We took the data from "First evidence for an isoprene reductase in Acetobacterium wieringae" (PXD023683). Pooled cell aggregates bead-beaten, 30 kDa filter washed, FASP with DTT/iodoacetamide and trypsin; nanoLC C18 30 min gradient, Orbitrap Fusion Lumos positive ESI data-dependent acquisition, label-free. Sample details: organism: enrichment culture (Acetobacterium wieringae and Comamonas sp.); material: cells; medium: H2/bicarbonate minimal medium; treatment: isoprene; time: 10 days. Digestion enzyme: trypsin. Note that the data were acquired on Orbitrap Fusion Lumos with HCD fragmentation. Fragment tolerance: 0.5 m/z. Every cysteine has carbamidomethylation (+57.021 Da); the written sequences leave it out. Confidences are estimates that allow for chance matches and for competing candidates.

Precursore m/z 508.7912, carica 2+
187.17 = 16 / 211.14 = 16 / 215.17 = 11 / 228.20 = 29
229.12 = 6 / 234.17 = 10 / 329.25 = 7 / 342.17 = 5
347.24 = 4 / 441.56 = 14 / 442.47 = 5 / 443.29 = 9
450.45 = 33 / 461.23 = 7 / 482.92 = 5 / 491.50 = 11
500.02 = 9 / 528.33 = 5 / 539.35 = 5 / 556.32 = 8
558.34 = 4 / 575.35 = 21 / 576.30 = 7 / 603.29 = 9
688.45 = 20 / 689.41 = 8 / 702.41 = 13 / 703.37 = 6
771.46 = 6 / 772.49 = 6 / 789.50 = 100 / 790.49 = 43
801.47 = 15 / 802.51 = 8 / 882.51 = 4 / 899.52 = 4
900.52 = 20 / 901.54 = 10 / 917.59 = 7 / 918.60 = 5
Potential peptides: {"VQTLNNISK": "confident, 99%"}
PTMs: none
Formula: C43H77N13O15
Calculated mass: 1015.5662 Da
Precursor mass error: +1.6 ppm
Matched intensity: 75%
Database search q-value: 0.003
Stretches of unproven order: S8-K9
Labelled peaks: y7 = 789.50; y7 iso1 = 790.49; y8-H2O(2+) = 450.45; b2 = 228.20; y5 = 575.35; y8-NH3 = 900.52; y6 = 688.45; b2-NH3 = 211.14; y2 = 234.17; y8-NH3 iso1 = 901.54; parent-H2O(2+) = 500.02; y4-H2O = 443.29; b5 = 556.32; y6 iso1 = 689.41; y8 = 917.59; y4 = 461.23; y5 iso1 = 576.30; y7-NH3 = 772.49; y7-H2O = 771.46; b5-NH3 = 539.35; a5 = 528.33; y8 iso1 = 918.60; y5-NH3 = 558.34; y8-H2O = 899.52; y3 = 347.24